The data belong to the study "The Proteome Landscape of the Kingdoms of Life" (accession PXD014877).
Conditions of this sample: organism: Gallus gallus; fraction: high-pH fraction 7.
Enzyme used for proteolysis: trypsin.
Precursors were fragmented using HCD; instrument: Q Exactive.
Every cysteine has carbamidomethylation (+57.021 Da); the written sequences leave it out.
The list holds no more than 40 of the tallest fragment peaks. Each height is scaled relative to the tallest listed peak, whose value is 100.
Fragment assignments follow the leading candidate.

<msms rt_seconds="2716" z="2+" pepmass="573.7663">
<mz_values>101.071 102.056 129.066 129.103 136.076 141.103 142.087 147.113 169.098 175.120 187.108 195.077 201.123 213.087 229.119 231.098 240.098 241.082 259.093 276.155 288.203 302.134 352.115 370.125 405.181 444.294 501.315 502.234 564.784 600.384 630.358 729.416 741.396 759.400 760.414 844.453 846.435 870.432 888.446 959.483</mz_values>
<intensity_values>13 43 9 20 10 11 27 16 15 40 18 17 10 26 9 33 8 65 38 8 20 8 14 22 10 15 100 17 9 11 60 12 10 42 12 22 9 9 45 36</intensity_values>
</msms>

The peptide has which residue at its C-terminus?
R (arginine).

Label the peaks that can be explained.
y1 175.120, y2 288.203, y4 444.294, y5 501.315, y6 630.358, y7 759.400, y8 888.446, b2 259.093, y7-H2O 741.396, y8-H2O 870.432, b2-H2O 241.082, b3-H2O 370.125, a1 102.056, a2 231.098

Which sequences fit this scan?
EEEEEGGVLR (very high, 99%)

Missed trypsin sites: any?
None.

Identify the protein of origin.
Sulfhydryl oxidase 1 (QSOX1, Q8JGM4, Gallus gallus), residues 680 to 689.